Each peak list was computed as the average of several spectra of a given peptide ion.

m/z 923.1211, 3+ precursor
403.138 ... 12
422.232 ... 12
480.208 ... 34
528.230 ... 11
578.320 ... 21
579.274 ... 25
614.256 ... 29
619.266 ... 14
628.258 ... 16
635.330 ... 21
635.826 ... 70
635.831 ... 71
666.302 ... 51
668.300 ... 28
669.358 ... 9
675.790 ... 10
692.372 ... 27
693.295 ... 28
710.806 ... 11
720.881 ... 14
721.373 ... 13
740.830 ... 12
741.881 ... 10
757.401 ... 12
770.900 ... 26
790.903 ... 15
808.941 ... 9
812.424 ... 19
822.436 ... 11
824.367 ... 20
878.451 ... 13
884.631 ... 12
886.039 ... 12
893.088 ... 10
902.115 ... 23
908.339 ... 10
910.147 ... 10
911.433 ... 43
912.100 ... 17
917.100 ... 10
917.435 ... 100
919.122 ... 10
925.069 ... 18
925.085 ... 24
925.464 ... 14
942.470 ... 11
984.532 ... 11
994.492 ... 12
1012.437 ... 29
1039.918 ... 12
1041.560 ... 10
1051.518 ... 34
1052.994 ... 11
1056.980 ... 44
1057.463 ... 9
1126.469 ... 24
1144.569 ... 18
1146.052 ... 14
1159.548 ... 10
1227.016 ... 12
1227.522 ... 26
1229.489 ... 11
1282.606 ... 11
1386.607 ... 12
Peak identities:
480.208 y4
579.274 y5
666.302 y6
1012.437 y9
1126.469 y10
1227.522 y11
614.256 y11(2+)
693.295 y13(2+)
984.532 b10
1041.560 b11
635.330 b13(2+)
770.900 b16(2+)
878.451 b18(2+)
1051.518 b21(2+)
1144.569 b23(2+)
1282.606 b25(2+)
740.830 y14-H2O(2+)
812.424 b17-H2O(2+)
917.100 precursor-H2O(3+)
917.435 precursor-NH3(3+)
Proposed sequence: STKPAATDVIGIDLGTTNSC(cam)VSVM(ox)EGK [very likely, 90%]
Monoisotopic mass: 2766.3416 Da | Matched intensity: 40%

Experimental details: The biological source of the sample is Zea mays. Tandem mass spectra were obtained by CID.